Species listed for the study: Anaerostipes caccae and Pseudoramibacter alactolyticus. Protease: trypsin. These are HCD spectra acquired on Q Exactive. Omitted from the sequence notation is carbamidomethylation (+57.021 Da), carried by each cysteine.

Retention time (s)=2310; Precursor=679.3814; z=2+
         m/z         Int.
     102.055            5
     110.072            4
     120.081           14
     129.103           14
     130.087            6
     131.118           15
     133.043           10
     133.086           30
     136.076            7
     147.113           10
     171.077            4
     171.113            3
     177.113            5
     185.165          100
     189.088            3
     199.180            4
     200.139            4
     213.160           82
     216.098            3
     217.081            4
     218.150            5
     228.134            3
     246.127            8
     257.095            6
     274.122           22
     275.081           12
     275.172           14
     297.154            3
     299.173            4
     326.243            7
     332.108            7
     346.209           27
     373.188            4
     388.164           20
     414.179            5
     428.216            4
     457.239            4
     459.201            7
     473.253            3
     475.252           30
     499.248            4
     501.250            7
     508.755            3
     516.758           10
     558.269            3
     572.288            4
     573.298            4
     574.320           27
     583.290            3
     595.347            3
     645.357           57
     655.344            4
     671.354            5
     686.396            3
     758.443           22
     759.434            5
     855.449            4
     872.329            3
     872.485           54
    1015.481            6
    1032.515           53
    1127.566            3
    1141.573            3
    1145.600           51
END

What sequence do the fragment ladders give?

At charge 2+, a precursor m/z of 679.3814 gives a neutral mass of 1356.748 Da.

y ions, from the C-terminus, starting at water plus a proton (19.018):
y1 147.113: +128.095 = K
y2 218.150: +71.037 = A
y3 275.172: +57.022 = G
y4 346.209: +71.037 = A
y5 475.252: +129.043 = E
y6 574.320: +99.068 = V
y7 645.357: +71.037 = A
y8 758.443: +113.086 = L/I
y9 872.485: +114.042 = N
y10 1032.515: +160.030 = C(+57.02)
y11 1145.600: +113.085 = L/I
Step from the final y ion to the whole peptide (MH+): 212.16 = maybe L/I + V; order not shown

Reading from the N-terminal end, the b series starts at a proton (1.007):
b2 213.160: +212.153 = maybe L/I + V; order not shown
b3 326.243: +113.083 = L/I

From these steps alone: (212.153 Da)LCNLAVEAGAK. Mass does not tell L from I, so L stands for either.

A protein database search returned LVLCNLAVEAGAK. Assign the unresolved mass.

The gap of 212.153 is LV, calculated 212.152.
Whole peptide: calculated 1356.744 Da, measured 1356.748.

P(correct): 0.99
Matched peaks:
mz,ion
102.055,imm. E
129.103,y1-H2O
130.087,y1-NH3
133.043,imm. C(cam)
147.113,y1
171.113,internal AV
185.165,a2
200.139,y2-H2O
213.160,b2
218.150,y2
228.134,internal NL
246.127,internal LC-CO
274.122,internal LC
275.081,internal CN
275.172,y3
299.173,internal NLA
326.243,b3
346.209,y4
373.188,internal VLC
388.164,internal LCN
457.239,y5-H2O
459.201,internal CNLA
475.252,y5
501.250,internal LCNL
516.758,y10²⁺
573.298,y11²⁺
574.320,y6
583.290,b5-NH3
645.357,y7
758.443,y8
872.485,y9
1015.481,y10-NH3
1032.515,y10
1145.600,y11